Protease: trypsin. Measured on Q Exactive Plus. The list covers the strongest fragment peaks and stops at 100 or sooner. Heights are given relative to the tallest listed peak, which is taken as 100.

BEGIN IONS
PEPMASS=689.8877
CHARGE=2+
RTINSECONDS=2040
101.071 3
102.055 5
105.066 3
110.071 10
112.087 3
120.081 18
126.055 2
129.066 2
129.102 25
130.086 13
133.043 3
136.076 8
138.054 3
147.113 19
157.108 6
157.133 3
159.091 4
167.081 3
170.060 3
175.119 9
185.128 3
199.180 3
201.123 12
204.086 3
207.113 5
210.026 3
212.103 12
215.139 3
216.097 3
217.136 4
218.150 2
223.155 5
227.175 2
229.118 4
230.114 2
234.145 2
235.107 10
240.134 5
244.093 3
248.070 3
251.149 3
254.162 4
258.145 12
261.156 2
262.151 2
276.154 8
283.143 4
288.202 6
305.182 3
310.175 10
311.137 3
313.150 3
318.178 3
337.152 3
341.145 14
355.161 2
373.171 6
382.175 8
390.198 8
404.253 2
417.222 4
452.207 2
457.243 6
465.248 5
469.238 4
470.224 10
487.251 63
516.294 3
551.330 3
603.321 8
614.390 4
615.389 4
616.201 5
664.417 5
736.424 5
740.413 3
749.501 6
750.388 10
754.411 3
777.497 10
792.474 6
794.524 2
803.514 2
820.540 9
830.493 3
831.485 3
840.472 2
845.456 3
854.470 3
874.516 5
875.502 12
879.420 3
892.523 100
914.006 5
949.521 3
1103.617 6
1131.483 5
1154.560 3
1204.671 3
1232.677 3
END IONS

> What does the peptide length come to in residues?
12 residues long.

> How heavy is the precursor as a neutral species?
That works out to 1377.761 Da: (m/z − 1.00728) × 2.

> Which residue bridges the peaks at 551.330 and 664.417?
Peak-to-peak difference 113.087; matches leucine or isoleucine (L/I), residue mass 113.084.

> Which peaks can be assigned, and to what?
y1 +K 147.113, y2 +E 276.154, y3 +N 390.198, y4 +P 487.251, y8^2 465.248, b2 +RP 254.162, b5 +PVT 551.330, b6 +L 664.417, b7 +L 777.497, b8 +D 892.523, b10 +PN 1103.617, y1-18 129.102, y1-17 130.086, y2-18 258.145, y3-17 373.171, y4-18 469.238, y4-17 470.224, y11-17^2 603.321, b8-18 874.516, b8-17 875.502, a7 749.501, internal-LL-28 199.180, internal-VT 201.123, internal-PN 212.103, internal-TL 215.139, internal-NE-28 216.097, internal-LL 227.175, internal-LD 229.118, internal-NE 244.093, internal-PNE 341.145, E immonium 102.055, R-17 immonium 112.087

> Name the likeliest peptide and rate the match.
- RPPVTLLDPNEK (prob. 99%)

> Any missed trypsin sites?
No.